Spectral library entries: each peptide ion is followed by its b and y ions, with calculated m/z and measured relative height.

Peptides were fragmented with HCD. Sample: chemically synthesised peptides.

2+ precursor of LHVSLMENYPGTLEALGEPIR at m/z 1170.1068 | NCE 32
<peaks>
(175.119 15) y1
(251.150 89) b2
(350.219 49) b3
(385.256 16) y3
(437.251 24) b4
(550.335 18) b5
(571.320 11) y5
(681.375 14) b6
(684.404 7) y6
(755.441 10) y7
(810.418 11) b7
(884.484 9) y8
(924.461 10) b8
(997.568 7) y9
(1087.524 10) b9
(1113.565 6) y20++
(1155.637 9) y11
(1252.690 100) y12
(1415.753 50) y13
(1529.796 10) y14
(1658.838 8) y15
(1789.879 6) y16
</peaks>

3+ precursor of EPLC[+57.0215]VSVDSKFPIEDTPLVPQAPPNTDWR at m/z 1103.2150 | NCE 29
<peaks>
(175.119 3) y1
(227.103 2) b2
(340.187 4) b3
(361.198 16) y2
(443.214 8) y7++
(500.217 3) b4
(591.289 26) y10++
(599.286 3) b5
(640.823 2) y11++
(745.891 5) y13++
(788.369 4) y6
(885.421 39) y7
(900.413 10) b8
(909.435 8) b16++
(956.458 10) y8
(1014.503 7) b18++
(1064.038 4) b19++
(1181.570 100) y10
(1212.112 6) b22++
(1262.609 6) b11
(1280.638 5) y11
(1490.775 7) y13
(1817.863 3) b16
</peaks>

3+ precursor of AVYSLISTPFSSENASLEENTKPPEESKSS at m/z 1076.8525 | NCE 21
<peaks>
(171.113 2) b2
(334.176 5) b3
(421.208 7) b4
(534.292 16) b5
(647.376 20) b6
(734.408 5) b7
(860.400 14) y8
(988.495 3) y9
(1031.974 7) y19++
(1197.551 100) y22++
(1248.075 32) y23++
(1291.591 92) y24++
(1348.133 66) y25++
(1404.675 9) y26++
(1448.191 6) y27++
(1529.722 3) y28++
</peaks>

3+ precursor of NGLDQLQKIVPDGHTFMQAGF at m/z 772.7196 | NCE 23
<peaks>
(166.086 85) y1
(172.072 7) b2
(223.108 74) y2
(285.156 17) b3
(294.145 27) y3
(400.183 7) b4
(422.203 8) y4
(449.243 34) b8++
(505.785 45) b9++
(528.241 7) b5
(553.244 3) y5
(555.319 21) b10++
(604.264 20) y11++
(641.325 8) b6
(653.798 4) y12++
(758.399 10) b14++
(769.384 18) b7
(774.387 3) y14++
(801.360 2) y7
(808.923 8) b15++
(882.457 9) b16++
(894.959 3) y16++
(897.479 29) b8
(947.978 25) b17++
(958.988 3) y17++
(995.440 3) y9
(1010.563 35) b9
(1012.007 58) b18++
(1016.501 17) y18++
(1047.526 55) b19++
(1076.036 45) b20++
(1109.631 37) b10
(1207.520 100) y11
(1306.589 5) y12
(1321.711 3) b12
</peaks>

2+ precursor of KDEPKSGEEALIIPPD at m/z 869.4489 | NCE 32
<peaks>
(231.098 26) y2
(328.150 100) y3
(373.172 1) b3
(441.234 2) y4
(536.251 1) b10++
(592.793 4) b11++
(598.320 2) b5
(649.335 3) b12++
(1071.495 2) b10
(1184.579 6) b11
(1297.663 12) b12
(1410.747 27) b13
</peaks>

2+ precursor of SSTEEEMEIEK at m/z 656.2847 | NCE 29
<peaks>
(147.113 34) y1
(175.071 24) b2
(276.119 3) b3
(276.155 26) y2
(389.239 20) y3
(518.282 19) y4
(569.253 12) y9++
(649.323 34) y5
(778.365 49) y6
(907.408 100) y7
(1036.450 63) y8
(1137.498 41) y9
</peaks>

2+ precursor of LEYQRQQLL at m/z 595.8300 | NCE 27
<peaks>
(132.102 7) y1
(243.134 68) b2
(245.186 24) y2
(373.245 3) y3
(406.197 6) b3
(409.711 8) b6++
(473.741 61) b7++
(474.767 17) y7++
(501.303 1) y4
(530.283 22) b8++
(534.256 2) b4
(539.288 2) y8++
(657.404 23) y5
(690.357 11) b5
(785.463 28) y6
(818.416 20) b6
(946.474 66) b7
(948.526 100) y7
(1059.558 12) b8
(1077.569 19) y8
</peaks>

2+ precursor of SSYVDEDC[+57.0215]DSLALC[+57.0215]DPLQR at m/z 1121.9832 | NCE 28
<peaks>
(175.119 15) y1
(303.178 12) y2
(338.135 36) b3
(416.262 3) y3
(437.203 15) b4
(513.314 100) y4
(552.230 10) b5
(628.341 43) y5
(681.273 9) b6
(788.372 85) y6
(796.300 9) b7
(901.456 94) y7
(953.419 6) y16++
(956.330 4) b8
(972.493 92) y8
(1034.951 5) y17++
(1071.357 8) b9
(1085.577 22) y9
(1158.389 8) b10
(1172.609 25) y10
(1271.473 10) b11
(1287.636 19) y11
(1342.510 15) b12
(1447.667 16) y12
(1455.594 5) b13
(1562.694 21) y13
(1615.625 1) b14
(1691.736 5) y14
(1730.652 2) b15
(1806.763 10) y15
</peaks>

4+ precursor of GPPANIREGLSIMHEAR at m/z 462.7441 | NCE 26
<peaks>
(155.081 10) b2
(175.119 2) y1
(246.156 3) y2
(256.632 3) y4++
(322.153 4) y5++
(375.199 3) y3
(378.695 1) y6++
(422.211 1) y7++
(509.268 1) y13+++
(512.258 6) y4
(532.947 5) y14+++
(565.298 100) y15+++
(643.298 6) y5
(649.835 1) y11++
(706.377 1) y12++
(756.382 1) y6
(763.399 9) y13++
(798.917 6) y14++
(843.414 1) y7
</peaks>

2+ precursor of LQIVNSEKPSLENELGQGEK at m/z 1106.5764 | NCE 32
<peaks>
(147.113 6) y1
(242.150 100) b2
(333.177 23) y3
(355.234 53) b3
(454.302 12) b4
(461.235 5) y4
(518.257 28) y5
(568.345 6) b5
(631.341 19) y6
(655.377 7) b6
(760.384 7) y7
(784.420 5) b7
(822.907 3) y15++
(874.427 12) y8
(879.929 7) y16++
(912.515 7) b8
(929.463 9) y17++
(986.005 12) y18++
(1003.469 11) y9
(1050.034 3) y19++
(1096.600 3) b10
(1116.553 6) y10
(1203.585 7) y11
(1209.684 3) b11
(1300.638 83) y12
(1338.726 4) b12
(1428.733 17) y13
(1557.776 6) y14
(1644.807 7) y15
(1694.896 3) b15
(1758.850 12) y16
(1857.919 4) y17
</peaks>

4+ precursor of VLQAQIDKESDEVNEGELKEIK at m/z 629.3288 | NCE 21
<peaks>
(147.113 1) y1
(213.160 38) b2
(260.197 7) y2
(315.713 1) y5++
(341.218 9) b3
(389.239 1) y3
(408.745 1) y7++
(412.255 2) b4
(448.764 1) b8++
(468.240 1) y12+++
(473.266 1) y8++
(497.251 1) y13+++
(513.285 3) b9++
(517.334 1) y4
(530.288 3) y9++
(540.314 2) b5
(556.801 2) b10++
(579.822 4) y10++
(582.963 2) y15+++
(614.314 3) b11++
(621.306 5) y16+++
(644.343 4) y11++
(653.398 1) b6
(659.000 5) y17+++
(678.836 2) b12++
(701.687 7) y18+++
(701.857 5) y12++
(709.359 1) b19+++
(725.366 31) y19+++
(728.370 1) b13++
(745.373 5) y13++
(752.373 1) b20+++
(768.052 100) y20+++
(805.747 18) y21+++
(809.894 1) y14++
(816.483 1) y7
(873.941 1) y15++
(931.455 1) y16++
(945.525 1) y8
(987.997 1) y17++
(1052.026 1) y18++
(1059.568 1) y9
</peaks>

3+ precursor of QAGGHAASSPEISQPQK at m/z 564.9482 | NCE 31
<peaks>
(147.113 30) y1
(200.103 7) b2
(261.625 5) b6++
(275.171 6) y2
(372.224 78) y3
(451.205 6) b5
(463.751 100) y8++
(497.223 5) b11++
(500.283 8) y4
(507.267 8) y9++
(522.242 8) b6
(587.315 71) y5
(593.279 9) b7
(700.399 51) y6
(747.371 10) y15++
(767.343 19) b9
(782.889 12) y16++
(829.441 28) y7
(926.494 49) y8
(993.438 11) b11
(1013.526 7) y9
(1100.558 13) y10
(1171.595 7) y11
</peaks>